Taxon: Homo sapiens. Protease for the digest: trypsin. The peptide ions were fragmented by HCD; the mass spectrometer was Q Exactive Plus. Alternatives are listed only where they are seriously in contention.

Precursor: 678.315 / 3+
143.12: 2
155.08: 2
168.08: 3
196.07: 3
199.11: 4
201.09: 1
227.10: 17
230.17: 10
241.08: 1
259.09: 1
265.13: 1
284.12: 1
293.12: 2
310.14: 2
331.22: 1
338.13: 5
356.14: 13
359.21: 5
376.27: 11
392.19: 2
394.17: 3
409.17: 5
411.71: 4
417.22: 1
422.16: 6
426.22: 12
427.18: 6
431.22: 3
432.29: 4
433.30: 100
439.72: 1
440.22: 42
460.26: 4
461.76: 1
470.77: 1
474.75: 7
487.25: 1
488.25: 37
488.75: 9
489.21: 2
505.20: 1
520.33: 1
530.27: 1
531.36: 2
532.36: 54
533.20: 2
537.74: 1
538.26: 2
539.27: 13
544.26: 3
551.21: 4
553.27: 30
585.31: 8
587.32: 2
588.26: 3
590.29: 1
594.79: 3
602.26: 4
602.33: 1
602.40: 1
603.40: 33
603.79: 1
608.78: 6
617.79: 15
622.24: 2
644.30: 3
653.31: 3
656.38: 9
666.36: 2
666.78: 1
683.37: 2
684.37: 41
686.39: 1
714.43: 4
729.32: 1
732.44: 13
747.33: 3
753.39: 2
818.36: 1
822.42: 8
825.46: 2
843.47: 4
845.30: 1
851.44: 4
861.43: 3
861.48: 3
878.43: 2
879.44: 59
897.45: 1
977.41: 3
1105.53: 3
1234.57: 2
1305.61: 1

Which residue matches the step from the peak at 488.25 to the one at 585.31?
Taking the difference yields 97.06, in agreement with proline (P), residue mass 97.05.

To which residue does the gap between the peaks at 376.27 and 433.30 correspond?
gap=57.03; residue=glycine (G); residue mass=57.02

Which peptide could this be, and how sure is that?
(tmt)-EEPVS(ph)S(ph)GPEEAVGK(tmt)
ID confidence: 99%
Other possibilities: none in contention

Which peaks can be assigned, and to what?
m/z 433.30: y2
m/z 532.36: y3
m/z 684.37: b4
m/z 488.25: b2
m/z 603.40: y4
m/z 227.10: EP internal
m/z 356.14: PEE internal
m/z 732.44: y5
m/z 376.27: y1
m/z 230.17: cleaved tag
m/z 656.38: a4
m/z 585.31: b3
m/z 427.18: PEEA internal
m/z 359.21: b1
m/z 338.13: PEE-18 internal
m/z 714.43: y5-18
m/z 460.26: a2
m/z 843.47: y6-18
m/z 199.11: EP-28 internal
m/z 977.41: b7-98
m/z 861.48: y6
m/z 666.36: b4-18
m/z 753.39: b5-98
m/z 155.08: GP internal
m/z 201.09: EA internal
m/z 470.77: y7-18^2
m/z 259.09: EE internal
m/z 284.12: GPE internal
m/z 331.22: a1
m/z 241.08: EE-18 internal

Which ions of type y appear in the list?
y1, y2, y3, y4, y5 and y6.

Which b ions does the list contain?
b1, b2, b3 and b4.